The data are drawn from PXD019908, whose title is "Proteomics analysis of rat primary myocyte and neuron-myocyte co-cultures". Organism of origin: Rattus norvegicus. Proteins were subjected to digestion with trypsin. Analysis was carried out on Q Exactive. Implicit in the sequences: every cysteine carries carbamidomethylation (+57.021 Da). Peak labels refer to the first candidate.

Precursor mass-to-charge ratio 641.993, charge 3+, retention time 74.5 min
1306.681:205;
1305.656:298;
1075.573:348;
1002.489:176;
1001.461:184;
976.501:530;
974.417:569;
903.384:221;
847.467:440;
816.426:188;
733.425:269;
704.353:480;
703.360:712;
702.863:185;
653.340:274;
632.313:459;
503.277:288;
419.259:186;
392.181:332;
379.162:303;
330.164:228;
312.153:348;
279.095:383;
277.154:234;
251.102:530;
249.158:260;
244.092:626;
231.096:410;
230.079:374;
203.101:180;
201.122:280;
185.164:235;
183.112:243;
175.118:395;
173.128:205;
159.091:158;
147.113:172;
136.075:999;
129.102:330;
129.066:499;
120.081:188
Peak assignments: y1 (147.113); y4 (419.259); y8 (733.425); y9 (847.467); y10 (976.501); y11 (1075.573); y13 (1305.656); y13++ (653.340); y14++ (702.863); b2 (129.066); b3 (244.092); y1-H2O (129.102); int(VTE-H2O) (312.153); int(VTE) (330.164); int(DYL) (392.181); Imm-Y (136.075)
First choice: GADYLVTEVENGGSLGSKK, 99%
Explained intensity: 44%; Bond coverage: 10 of 18; Measured neutral mass: 1922.957 Da